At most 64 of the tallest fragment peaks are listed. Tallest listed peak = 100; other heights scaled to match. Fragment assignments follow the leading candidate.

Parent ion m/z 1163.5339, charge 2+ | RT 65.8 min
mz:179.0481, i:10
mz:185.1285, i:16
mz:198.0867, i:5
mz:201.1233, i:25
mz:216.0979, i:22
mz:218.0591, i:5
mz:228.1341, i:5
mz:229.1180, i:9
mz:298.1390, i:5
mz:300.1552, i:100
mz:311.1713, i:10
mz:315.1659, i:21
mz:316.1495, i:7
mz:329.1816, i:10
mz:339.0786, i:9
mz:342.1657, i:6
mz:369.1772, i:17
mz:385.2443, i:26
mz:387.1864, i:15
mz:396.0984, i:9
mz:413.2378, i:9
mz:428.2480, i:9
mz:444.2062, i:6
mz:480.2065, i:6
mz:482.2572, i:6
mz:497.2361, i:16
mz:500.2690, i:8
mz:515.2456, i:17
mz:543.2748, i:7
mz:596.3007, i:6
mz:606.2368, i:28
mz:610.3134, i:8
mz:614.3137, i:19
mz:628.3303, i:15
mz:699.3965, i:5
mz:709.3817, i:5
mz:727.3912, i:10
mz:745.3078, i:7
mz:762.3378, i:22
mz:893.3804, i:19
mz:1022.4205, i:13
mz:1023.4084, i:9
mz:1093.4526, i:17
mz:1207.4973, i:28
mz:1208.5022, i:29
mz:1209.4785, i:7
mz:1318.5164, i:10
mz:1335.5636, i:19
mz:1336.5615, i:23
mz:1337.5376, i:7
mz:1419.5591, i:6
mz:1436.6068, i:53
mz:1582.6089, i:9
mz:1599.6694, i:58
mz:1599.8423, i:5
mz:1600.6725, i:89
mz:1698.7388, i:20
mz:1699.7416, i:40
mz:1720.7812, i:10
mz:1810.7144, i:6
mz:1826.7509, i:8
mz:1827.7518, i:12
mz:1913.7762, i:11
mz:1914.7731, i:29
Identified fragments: 179.05 [y1] | 185.13 [b2] | 198.09 [int SQ-H2O] | 201.12 [int IS] | 216.10 [int SQ] | 218.06 [int GC(+57.02)] | 228.13 [int QV] | 229.12 [int DI] | 298.14 [int DIS-H2O] | 300.16 [b3] | 311.17 [int ISQ-H2O] | 315.17 [int SQV] | 316.15 [int DIS] | 329.18 [int ISQ] | 339.08 [y2] | 385.24 [a4] | 387.19 [int ADIS] | 396.10 [y3] | 413.24 [b4] | 428.25 [int ISQV] | 444.21 [int DISQ] | 482.26 [b5-H2O] | 500.27 [b5] | 606.24 [y5] | 610.31 [b6-H2O] | 628.33 [b6] | 709.38 [b7-H2O] | 727.39 [b7] | 745.31 [y6-NH3] | 762.34 [y6] | 893.38 [y7] | 1022.42 [y8] | 1093.45 [y9] | 1207.50 [y10] | 1208.50 [y10 isotope] | 1335.56 [y11] | 1336.56 [y11 isotope] | 1436.61 [y12] | 1599.67 [y13] | 1600.67 [y13 isotope] | 1698.74 [y14] | 1699.74 [y14 isotope]
Peptide: IADISQVYTQNAEMRPLGC(+57.02)C(+57.02)
Certainty: high, 99%
Runners-up: nothing close
Modified residues: carbamidomethylation on C19 and carbamidomethylation on C20
Chemical formula: C96H156N28O33S3
Calculated mass: 2325.0552 Da
Mass error: -0.8 ppm
Share of listed intensity explained: 79%
Bond coverage: 17 of 19
From protein: Proteasome subunit alpha type-6 (PSMA6, P60900)

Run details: Taxon: Homo sapiens. The sample: clinical group: histologically normal; time: adult; material: retina; extract: basic reversed-phase peptide fractionation; method: basic reversed-phase fractionation, LTQ Orbitrap Elite; fraction: 18. Fragmentation = HCD.